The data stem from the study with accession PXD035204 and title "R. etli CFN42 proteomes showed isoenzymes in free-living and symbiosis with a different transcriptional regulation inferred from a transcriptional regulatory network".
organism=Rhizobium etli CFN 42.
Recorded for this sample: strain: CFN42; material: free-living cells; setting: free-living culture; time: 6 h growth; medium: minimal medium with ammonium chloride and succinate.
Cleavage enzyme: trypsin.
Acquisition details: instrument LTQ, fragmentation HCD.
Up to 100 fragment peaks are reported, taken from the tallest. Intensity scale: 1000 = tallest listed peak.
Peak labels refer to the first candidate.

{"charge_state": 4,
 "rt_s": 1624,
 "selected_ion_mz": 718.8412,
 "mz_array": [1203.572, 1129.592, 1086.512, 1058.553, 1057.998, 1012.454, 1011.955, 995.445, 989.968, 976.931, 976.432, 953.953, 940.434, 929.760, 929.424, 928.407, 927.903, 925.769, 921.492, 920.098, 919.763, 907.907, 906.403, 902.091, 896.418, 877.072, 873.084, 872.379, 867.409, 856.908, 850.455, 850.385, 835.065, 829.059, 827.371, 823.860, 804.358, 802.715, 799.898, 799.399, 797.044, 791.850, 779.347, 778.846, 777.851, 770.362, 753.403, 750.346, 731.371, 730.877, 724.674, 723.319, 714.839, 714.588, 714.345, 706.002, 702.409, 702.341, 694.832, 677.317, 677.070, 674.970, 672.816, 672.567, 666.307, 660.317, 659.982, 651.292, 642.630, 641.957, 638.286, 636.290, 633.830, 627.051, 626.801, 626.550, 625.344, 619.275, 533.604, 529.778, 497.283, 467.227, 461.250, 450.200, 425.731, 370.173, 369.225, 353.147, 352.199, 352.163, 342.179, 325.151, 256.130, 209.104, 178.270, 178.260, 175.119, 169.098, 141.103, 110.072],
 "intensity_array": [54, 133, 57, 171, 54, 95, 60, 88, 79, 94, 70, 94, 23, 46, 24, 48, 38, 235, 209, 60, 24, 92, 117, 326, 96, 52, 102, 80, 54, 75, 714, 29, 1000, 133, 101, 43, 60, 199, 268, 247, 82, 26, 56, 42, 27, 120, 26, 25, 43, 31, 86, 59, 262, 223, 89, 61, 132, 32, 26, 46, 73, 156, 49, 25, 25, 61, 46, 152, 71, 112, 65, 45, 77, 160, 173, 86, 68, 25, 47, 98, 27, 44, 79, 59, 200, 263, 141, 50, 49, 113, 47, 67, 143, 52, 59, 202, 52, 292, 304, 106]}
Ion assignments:
110.072,immonium H
141.103,a2
169.098,b2
175.119,y1
209.104,internal HA
256.130,b3
342.179,a4
352.163,b4-18
352.199,y3-17
353.147,b4-17
369.225,y3
370.173,b4
425.731,y7(2+)
450.200,b5-17
461.250,y8(2+)
467.227,b5
497.283,y4
529.778,y9(2+)
625.344,y5
633.830,y11(2+)
638.286,b13(2+)
651.292,b19(3+)
659.982,y18(3+)
660.317,y18(3+) M+1
674.970,b20(3+)
714.345,precursor-18(4+)
714.588,precursor-17(4+)
714.839,precursor-17(4+) M+1
724.674,y20(3+)
753.403,y6
770.362,y21(3+)
799.399,y14(2+)
799.898,y14(2+) M+1
802.715,y22(3+)
835.065,y23(3+)
850.455,y7
856.908,y15(2+)
872.379,b17(2+)
873.084,y24(3+)
902.091,y25(3+)
907.907,b18(2+)
921.492,y8
925.769,y26(3+)
953.953,y17(2+)
976.432,b19(2+)
976.931,b19(2+) M+1
1011.955,b20(2+)
1012.454,b20(2+) M+1
1057.998,y19(2+)
1058.553,y9
1086.512,y20(2+)
1129.592,y10
1203.572,y22(2+)
Match: PASNPPHGHAGHDHGHHAHAPQQQPPR, probability 0.99
Modifications: none | Elemental formula: C122H174N48O35 | Monoisotopic mass: 2871.3311 Da | Precursor mass error: +1.6 ppm | Intensity explained: 73% | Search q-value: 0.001 | Protein's organism: Rhizobium etli | Precursor neutral mass: 2871.336 Da | Residues whose order the peaks leave open: G11-H12, H14-H16